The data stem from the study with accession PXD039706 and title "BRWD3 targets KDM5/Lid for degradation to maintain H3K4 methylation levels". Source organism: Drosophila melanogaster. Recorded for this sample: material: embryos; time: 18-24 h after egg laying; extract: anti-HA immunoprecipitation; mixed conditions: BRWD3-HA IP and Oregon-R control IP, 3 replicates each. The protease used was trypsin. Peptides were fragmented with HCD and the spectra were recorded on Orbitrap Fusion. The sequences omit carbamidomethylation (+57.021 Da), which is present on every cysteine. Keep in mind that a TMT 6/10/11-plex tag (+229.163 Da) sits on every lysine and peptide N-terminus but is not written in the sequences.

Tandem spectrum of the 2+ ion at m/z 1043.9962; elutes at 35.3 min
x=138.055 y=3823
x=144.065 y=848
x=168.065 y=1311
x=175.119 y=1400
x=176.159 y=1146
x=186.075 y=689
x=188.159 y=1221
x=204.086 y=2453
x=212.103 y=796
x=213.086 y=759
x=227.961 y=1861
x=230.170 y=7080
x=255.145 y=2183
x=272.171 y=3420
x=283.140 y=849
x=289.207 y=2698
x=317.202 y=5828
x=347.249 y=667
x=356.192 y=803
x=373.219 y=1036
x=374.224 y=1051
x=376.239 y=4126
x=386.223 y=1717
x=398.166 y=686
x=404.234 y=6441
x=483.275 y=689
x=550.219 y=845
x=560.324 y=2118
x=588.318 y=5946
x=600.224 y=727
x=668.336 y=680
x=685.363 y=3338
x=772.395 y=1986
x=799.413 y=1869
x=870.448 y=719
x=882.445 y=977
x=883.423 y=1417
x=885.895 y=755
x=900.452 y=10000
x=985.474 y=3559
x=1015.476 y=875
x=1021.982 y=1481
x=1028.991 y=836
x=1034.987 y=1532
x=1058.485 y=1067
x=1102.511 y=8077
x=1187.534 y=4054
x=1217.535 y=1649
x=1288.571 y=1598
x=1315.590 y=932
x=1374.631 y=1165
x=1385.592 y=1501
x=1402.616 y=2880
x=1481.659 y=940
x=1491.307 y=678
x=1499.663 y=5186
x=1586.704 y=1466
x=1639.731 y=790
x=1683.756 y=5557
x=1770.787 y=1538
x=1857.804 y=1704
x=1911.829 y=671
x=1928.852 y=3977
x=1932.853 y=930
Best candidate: SSPSPNADSDQSPSQTPR - 99%
Mods: only the fixed ones
Formula: C81[13C]4H136N25[15N]O35
Calculated mass: 2085.9766 Da
Bonds covered: 16 of 17
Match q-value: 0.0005
Measured neutral mass: 2085.978 Da
Termini: one end was not made by the enzyme
Assigned peaks: y1 at 175.119, int. PN at 212.103, whole tag at 230.170, y2-NH3 at 255.145, y2 at 272.171, int. PNA at 283.140, a1 at 289.207, b1 at 317.202, y3-NH3 at 356.192, y3 at 373.219, a2 at 376.239, b2-H2O at 386.223, int. PNAD at 398.166, b2 at 404.234, b3-H2O at 483.275, a4 at 560.324, b4 at 588.318, int. PNADSD at 600.224, y6-NH3 at 668.336, b5 at 685.363, y7 at 772.395, b6 at 799.413, b7 at 870.448, y8-H2O at 882.445, y8-NH3 at 883.423, y17^2 at 885.895, y8 at 900.452, b8 at 985.474, y9 at 1015.476, parent-H2O^2 at 1034.987, y10 at 1102.511, b10 at 1187.534, y11 at 1217.535, y12 at 1288.571, b11 at 1315.590, a12 at 1374.631, b12-NH3 at 1385.592, b12 at 1402.616, b13-H2O at 1481.659, b13 at 1499.663, b14 at 1586.704, y16 at 1683.756, y17 at 1770.787